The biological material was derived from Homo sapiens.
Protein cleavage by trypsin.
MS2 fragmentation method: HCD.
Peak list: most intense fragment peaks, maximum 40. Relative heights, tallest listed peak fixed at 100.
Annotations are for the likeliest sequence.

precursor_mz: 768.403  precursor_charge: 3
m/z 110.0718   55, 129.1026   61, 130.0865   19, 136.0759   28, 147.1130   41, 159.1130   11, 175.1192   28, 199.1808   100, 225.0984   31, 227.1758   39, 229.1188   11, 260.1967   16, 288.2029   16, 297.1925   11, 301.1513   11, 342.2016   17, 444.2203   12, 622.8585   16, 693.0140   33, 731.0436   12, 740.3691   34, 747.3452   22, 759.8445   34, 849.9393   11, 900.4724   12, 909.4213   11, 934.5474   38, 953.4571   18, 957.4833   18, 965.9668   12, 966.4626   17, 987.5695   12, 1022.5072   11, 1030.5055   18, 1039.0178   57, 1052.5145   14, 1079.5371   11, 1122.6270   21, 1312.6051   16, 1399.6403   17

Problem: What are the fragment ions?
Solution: 147.1130 is y1, 260.1967 is y2, 987.5695 is y8, 622.8585 is y10^2, 849.9393 is y14^2, 900.4724 is y15^2, 957.4833 is y16^2, 1039.0178 is y17^2, 693.0140 is y17^3, 227.1758 is b2, 965.9668 is b16^2, 1022.5072 is b17^2, 129.1026 is y1-H2O, 130.0865 is y1-NH3, 1030.5055 is y17-NH3^2, 199.1808 is a2, 110.0718 is H immonium, 136.0759 is Y immonium, 966.4626 is b16^2 iso1

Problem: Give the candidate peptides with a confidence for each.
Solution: LIYNTHMADEKLEKDEIIK
Est. probability: 99%